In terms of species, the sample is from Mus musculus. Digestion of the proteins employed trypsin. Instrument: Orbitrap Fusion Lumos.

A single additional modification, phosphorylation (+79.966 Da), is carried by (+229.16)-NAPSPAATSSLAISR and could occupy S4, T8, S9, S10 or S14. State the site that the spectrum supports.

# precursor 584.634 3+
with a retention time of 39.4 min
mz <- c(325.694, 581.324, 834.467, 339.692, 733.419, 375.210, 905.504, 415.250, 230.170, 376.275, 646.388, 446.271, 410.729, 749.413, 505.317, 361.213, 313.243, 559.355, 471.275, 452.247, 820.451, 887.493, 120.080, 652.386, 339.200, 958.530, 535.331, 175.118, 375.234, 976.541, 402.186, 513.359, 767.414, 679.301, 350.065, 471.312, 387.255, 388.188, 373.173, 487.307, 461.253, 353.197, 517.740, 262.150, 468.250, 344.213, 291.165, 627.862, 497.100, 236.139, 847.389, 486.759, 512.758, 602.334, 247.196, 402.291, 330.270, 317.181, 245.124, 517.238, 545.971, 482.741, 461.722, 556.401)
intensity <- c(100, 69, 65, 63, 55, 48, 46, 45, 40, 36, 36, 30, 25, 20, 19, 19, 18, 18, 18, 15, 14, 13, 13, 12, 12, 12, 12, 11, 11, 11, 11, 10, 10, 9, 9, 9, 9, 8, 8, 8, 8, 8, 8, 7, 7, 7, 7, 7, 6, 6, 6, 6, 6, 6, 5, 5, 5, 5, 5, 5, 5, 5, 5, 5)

(+229.16)-NAPS(+79.97)PAATSSLAISR, modified at S4. Ion evidence (y8 at 834.467, y9 at 905.504 and y10 at 976.541) fits S4, not T8. Ion evidence (y7 at 733.419, y8 at 834.467 and y9 at 905.504) fits S4, not S9. Ion evidence (y7 at 733.419, y8 at 834.467 and y9 at 905.504) fits S4, not S10.

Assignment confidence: 99%
Peaks accounted for: 175.118: y1, 230.170: intact tag, 245.124: y2-NH3, 262.150: y2, 344.213: b1, 375.234: y3, 387.255: a2, 415.250: b2, 446.271: y4, 559.355: y5, 581.324: b4-H3PO4, 646.388: y6, 679.301: b4, 733.419: y7, 749.413: b6-H3PO4, 820.451: b7-H3PO4, 834.467: y8, 847.389: b6, 887.493: y9-H2O, 905.504: y9, 958.530: y10-H2O, 976.541: y10